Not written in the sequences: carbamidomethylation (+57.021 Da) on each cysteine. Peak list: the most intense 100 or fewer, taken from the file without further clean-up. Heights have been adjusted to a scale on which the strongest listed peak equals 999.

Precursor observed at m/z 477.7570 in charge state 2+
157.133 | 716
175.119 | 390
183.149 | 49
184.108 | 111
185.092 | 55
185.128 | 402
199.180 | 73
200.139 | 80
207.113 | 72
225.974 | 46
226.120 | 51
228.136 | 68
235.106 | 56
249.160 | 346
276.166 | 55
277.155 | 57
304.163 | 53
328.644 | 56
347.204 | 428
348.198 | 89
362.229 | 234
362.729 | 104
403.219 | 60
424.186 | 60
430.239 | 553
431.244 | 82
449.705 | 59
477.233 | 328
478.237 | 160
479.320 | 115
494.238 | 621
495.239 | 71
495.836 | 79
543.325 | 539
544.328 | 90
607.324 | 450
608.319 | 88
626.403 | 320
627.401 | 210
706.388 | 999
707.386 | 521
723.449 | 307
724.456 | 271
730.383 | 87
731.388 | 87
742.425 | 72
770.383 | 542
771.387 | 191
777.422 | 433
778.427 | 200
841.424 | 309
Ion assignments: 175.12 (y1), 276.17 (y2), 347.20 (y3), 494.24 (y4), 607.32 (y5), 304.16 (y5^2), 770.38 (y6), 841.42 (y7), 185.13 (b2), 608.32 (b5), 430.24 (y4-64), 543.33 (y5-64), 706.39 (y6-64), 777.42 (y7-64), 157.13 (a2), 207.11 (int AY-28), 235.11 (int AY), 249.16 (int YL-28), 277.16 (int YL), 431.24 (y4-64 13C), 495.24 (y4 13C), 544.33 (y5-64 13C), 707.39 (y6-64 13C), 771.39 (y6 13C), 778.43 (y7-64 13C)
Matches:
  LAYLM(+15.99)ATR - confident
Chemical formula: C42H71N11O12S
Precursor error: -1.0 ppm
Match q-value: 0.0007

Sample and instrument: The sample: organism: Trichodesmium; material: colonies of mixed morphology; setting: open ocean surface, subtropical Atlantic; extract: SDS protein extract, tryptic digest. enzyme=trypsin. Instrument = Q Exactive HF.